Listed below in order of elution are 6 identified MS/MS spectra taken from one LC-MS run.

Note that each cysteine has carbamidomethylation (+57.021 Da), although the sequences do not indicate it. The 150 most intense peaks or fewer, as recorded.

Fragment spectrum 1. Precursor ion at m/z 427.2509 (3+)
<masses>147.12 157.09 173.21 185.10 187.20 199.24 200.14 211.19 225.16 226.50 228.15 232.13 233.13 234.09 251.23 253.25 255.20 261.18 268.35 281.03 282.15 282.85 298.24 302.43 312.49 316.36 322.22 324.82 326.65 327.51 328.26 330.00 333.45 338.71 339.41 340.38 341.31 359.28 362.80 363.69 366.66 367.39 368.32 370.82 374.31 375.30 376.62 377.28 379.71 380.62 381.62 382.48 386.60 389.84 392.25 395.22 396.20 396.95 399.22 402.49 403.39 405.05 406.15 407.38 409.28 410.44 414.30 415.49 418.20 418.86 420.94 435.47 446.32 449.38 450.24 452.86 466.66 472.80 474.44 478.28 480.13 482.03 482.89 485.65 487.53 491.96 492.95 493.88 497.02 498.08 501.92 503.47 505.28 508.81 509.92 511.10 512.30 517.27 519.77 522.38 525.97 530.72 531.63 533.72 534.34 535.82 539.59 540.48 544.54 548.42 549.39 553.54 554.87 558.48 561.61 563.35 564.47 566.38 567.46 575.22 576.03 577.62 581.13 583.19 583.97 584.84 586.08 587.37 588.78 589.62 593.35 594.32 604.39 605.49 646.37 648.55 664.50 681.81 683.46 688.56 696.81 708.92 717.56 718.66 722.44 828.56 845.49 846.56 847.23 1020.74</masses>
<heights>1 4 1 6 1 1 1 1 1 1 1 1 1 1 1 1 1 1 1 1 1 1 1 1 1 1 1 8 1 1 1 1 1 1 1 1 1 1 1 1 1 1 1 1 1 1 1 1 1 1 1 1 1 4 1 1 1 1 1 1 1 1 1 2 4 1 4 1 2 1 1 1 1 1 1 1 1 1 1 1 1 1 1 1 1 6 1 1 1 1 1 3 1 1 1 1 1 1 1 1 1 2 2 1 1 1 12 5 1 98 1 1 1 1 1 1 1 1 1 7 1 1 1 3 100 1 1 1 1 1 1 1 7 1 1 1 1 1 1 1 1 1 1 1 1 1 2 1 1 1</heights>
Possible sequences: {"IALHQLTENIK": 0.99}
Calculated monoisotopic mass: 1278.7296 Da; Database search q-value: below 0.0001
What each peak is: 583.97 y10++, 548.42 y9++, 539.59 y9-H2O++, 604.39 y5, 185.10 b2, 491.96 y8++, 157.09 a2, 414.30 y7-H2O++, 503.47 y4, 845.49 y7, 407.38 a4, 605.49 y5 13C, 846.56 y7 13C

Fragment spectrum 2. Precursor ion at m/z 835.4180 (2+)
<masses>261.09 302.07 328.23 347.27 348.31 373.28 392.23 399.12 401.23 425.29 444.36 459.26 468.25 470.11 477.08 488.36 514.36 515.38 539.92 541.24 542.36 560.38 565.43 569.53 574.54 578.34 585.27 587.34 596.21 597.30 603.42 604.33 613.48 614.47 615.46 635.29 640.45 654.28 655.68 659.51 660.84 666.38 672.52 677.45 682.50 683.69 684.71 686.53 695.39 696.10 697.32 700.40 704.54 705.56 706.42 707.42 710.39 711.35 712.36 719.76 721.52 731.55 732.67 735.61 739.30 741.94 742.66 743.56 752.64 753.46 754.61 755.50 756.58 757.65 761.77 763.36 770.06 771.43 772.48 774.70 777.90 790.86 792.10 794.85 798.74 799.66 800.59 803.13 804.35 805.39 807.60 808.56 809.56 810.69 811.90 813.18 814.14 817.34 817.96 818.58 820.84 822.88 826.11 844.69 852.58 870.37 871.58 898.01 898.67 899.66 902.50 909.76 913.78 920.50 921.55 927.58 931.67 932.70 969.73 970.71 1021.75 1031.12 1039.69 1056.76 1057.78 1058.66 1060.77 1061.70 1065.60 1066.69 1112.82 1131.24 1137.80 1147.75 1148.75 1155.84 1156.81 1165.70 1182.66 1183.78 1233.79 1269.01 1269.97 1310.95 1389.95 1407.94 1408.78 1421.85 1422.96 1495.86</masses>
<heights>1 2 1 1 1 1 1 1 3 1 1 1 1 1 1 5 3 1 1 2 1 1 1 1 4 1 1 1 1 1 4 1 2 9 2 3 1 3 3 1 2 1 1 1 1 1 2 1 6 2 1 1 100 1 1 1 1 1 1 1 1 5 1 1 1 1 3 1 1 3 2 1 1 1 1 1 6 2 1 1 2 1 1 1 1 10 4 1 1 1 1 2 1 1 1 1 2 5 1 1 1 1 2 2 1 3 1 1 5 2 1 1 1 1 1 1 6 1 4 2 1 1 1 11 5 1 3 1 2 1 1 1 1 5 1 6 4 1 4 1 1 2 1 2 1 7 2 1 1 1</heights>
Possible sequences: {"MMPYSESLKDTLVR": 0.99}
Calculated monoisotopic mass: 1668.8215 Da; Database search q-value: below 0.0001
What each peak is: 704.54 y12++, 1407.94 y12, 931.67 y8, 770.06 y13++, 488.36 y4, 731.55 y6, 1147.75 y10, 574.54 y10++, 603.42 y5, 1182.66 b10, 1060.77 y9, 1408.78 y12 13C, 932.70 y8 13C, 1148.75 y10 13C, 604.33 y5 13C, 732.67 y6 13C, 1183.78 b10 13C, 1061.70 y9 13C

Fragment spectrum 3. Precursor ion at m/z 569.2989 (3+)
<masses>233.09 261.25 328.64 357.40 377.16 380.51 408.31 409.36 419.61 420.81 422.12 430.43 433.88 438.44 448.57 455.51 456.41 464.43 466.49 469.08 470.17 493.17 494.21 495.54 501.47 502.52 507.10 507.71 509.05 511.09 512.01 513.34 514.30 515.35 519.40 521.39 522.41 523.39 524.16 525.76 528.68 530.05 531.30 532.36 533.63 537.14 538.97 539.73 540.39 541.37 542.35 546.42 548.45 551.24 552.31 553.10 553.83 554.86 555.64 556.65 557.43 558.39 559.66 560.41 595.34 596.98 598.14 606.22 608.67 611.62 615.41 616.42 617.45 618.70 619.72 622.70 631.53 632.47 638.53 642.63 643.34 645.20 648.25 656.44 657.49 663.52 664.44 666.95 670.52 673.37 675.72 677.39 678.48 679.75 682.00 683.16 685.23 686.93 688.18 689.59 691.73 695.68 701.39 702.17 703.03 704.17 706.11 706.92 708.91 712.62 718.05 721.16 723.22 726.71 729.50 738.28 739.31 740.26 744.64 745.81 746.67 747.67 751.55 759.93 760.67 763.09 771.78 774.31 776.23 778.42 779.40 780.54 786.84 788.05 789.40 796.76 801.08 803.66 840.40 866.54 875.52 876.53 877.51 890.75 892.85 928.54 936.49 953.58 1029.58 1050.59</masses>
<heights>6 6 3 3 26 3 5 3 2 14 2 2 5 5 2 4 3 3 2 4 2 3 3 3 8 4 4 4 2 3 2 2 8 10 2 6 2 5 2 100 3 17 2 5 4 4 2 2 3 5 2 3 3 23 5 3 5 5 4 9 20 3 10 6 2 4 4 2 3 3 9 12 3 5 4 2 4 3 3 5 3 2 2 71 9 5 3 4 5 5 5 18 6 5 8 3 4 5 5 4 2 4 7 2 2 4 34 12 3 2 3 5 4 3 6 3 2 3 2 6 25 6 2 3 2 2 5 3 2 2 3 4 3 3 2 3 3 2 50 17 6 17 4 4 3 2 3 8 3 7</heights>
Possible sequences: {"KIEADVPIYYYGFK": 0.99}
Calculated monoisotopic mass: 1704.8763 Da; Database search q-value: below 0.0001
What each peak is: 525.76 y8++, 656.44 b6, 840.40 y6, 377.16 b7++, 557.43 b5, 677.39 y5, 866.54 b8, 420.81 y6++, 515.35 b9++, 657.49 b6 13C, 514.30 y4, 953.58 y7, 1050.59 y8, 558.39 b5 13C, 1029.58 b9

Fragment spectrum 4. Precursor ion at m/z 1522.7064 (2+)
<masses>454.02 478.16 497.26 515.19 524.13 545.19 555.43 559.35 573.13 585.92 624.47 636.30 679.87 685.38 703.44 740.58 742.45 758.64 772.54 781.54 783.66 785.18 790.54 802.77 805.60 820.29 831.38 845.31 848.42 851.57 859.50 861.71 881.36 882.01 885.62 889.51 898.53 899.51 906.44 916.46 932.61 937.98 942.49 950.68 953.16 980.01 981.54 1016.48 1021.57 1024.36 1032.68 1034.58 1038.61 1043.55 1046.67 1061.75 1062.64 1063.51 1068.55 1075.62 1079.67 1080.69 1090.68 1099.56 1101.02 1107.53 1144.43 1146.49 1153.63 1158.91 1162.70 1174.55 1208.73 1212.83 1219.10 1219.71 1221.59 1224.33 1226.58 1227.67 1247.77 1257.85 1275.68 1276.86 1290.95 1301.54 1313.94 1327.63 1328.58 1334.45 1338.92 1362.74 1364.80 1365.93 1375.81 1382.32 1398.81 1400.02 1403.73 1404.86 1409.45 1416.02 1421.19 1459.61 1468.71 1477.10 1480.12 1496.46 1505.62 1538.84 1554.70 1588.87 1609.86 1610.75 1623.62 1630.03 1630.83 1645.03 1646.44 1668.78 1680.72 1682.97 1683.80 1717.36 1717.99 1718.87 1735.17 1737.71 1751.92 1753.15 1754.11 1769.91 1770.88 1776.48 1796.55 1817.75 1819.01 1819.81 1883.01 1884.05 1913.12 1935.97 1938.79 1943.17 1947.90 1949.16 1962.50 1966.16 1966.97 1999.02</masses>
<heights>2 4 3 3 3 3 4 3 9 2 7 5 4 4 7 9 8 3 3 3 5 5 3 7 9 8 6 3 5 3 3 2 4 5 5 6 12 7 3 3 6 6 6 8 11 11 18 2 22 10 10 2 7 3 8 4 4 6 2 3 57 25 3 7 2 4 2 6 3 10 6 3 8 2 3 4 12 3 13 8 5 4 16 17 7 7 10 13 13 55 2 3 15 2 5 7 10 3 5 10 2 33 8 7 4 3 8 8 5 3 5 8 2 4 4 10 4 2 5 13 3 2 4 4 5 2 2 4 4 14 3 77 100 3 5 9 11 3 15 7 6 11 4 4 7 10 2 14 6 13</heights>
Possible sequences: {"TLYPEVSEQDLPNCATFPNQMIEYGK": 0.90}
Calculated monoisotopic mass: 3043.3943 Da; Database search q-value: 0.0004
What each peak is: 1770.88 y15 13C, 1769.91 y15, 1079.67 y9, 1334.45 y23++, 1416.02 y24++, 1080.69 y9 13C, 1276.86 y22-H2O++, 1275.68 b11, 1883.01 y16, 1966.16 b17, 1328.58 y11 13C, 1226.58 y10, 1327.63 y11, 1819.01 b16, 1398.81 y12, 740.58 y6, 1208.73 y10-H2O, 1227.67 y10 13C, 1884.05 y16 13C, 1947.90 b17-H2O, 703.44 b6, 1966.97 b17 13C, 1162.70 b10, 1717.99 b15, 1247.77 a11, 1062.64 y9-NH3, 1468.71 b13-H2O, 1257.85 b11-H2O, 1751.92 y15-H2O, 685.38 b6-H2O, 851.57 y7-NH3, 772.54 b7-H2O, 790.54 b7, 1718.87 b15 13C

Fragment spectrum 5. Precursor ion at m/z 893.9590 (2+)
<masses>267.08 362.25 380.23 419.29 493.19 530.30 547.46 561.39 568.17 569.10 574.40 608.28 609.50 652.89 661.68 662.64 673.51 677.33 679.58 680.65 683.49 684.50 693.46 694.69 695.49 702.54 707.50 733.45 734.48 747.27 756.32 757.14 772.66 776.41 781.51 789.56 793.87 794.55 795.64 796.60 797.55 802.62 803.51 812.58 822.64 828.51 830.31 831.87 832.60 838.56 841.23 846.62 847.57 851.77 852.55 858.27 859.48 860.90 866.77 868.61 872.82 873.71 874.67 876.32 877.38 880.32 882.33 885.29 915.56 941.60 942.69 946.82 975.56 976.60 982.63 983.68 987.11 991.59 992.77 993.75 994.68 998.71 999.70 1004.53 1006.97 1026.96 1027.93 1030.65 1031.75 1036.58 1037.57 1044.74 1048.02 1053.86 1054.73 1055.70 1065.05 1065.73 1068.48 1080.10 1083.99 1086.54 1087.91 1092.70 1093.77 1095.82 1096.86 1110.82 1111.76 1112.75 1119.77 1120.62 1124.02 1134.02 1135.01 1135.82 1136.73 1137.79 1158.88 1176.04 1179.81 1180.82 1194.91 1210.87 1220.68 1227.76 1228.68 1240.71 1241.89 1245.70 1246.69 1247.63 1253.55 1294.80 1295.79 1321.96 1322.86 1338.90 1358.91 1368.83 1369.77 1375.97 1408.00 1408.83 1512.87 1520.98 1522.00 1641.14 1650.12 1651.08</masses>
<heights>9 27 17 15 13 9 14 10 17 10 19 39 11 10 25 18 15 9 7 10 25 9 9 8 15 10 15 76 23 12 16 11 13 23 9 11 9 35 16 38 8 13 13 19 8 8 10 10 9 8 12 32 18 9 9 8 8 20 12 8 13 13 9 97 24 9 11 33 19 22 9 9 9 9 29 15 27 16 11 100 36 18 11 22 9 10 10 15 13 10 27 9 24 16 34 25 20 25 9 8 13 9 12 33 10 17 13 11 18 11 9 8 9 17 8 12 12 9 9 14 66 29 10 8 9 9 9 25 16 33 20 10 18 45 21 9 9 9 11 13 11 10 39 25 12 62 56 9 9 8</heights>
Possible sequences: {"HELLDSVFLWQSGQK": 0.99}
Calculated monoisotopic mass: 1785.9050 Da; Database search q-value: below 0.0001
What each peak is: 993.75 y8, 733.45 y6, 1179.81 y10, 1520.98 y13, 1522.00 y13 13C, 1294.80 y11, 608.28 b5, 1408.00 y12, 994.68 y8 13C, 794.55 b7, 1054.73 b9, 1092.70 y9, 885.29 p-H2O++, 846.62 y7, 1180.82 y10 13C, 362.25 b3-H2O, 1408.83 y12 13C, 1240.71 b10, 1055.70 b9 13C, 734.48 y6 13C, 941.60 b8, 1295.79 y11 13C, 847.57 y7 13C, 795.64 b7 13C, 1241.89 b10 13C, 695.49 b6, 419.29 y4, 547.46 y5, 1368.83 b11, 1512.87 b13, 1369.77 b11 13C, 1093.77 y9 13C, 1650.12 y14, 942.69 b8 13C, 1651.08 y14 13C, 828.51 y7-H2O

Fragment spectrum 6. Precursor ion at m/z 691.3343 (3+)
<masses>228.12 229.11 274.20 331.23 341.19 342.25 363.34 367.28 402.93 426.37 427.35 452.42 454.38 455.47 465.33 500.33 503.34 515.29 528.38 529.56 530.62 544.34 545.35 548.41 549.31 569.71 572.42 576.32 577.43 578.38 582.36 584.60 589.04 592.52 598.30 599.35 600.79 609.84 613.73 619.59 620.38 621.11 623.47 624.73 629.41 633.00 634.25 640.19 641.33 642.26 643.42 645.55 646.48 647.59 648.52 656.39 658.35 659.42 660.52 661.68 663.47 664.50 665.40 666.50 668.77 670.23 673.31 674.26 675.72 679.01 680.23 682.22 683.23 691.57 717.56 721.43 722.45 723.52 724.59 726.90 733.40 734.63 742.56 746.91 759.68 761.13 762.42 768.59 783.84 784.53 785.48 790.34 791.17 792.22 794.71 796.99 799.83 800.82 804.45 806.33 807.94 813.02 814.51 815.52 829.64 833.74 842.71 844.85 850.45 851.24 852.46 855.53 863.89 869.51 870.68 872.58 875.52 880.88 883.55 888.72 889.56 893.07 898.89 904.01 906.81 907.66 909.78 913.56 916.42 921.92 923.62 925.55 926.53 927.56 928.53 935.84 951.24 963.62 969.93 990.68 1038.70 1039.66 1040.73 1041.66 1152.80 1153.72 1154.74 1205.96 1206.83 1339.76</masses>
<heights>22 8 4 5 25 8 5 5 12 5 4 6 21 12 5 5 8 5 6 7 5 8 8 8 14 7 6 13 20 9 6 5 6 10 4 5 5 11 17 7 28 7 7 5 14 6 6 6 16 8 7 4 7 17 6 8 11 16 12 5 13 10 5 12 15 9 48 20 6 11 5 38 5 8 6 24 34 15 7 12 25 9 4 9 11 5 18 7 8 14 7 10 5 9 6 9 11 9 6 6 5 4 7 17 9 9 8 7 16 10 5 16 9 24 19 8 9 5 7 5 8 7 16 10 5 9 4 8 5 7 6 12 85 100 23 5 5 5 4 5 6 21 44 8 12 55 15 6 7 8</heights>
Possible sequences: {"LYEMFMGPLDAAIAWSEK": 0.90}
Calculated monoisotopic mass: 2070.9795 Da; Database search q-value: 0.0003
What each peak is: 620.38 y5, 733.40 y6, 762.42 b14++, 815.52 b6, 855.53 b15++, 898.89 b16++ or y16++, 549.31 y4, 629.41 y12++, 402.93 y7++, 726.90 b13++, 875.52 y8, 872.58 b7, 1339.76 b12, 768.59 y14++, 804.45 y7, 990.68 y9, 363.34 y3

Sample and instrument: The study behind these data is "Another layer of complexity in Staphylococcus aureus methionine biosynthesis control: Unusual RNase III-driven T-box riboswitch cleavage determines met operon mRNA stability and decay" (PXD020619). Taxonomy: Staphylococcus aureus subsp. aureus str. Newman. For digestion, trypsin was used. The peptide ions were fragmented by CID. Fragments were measured at unit resolution, so match them within 0.5 m/z.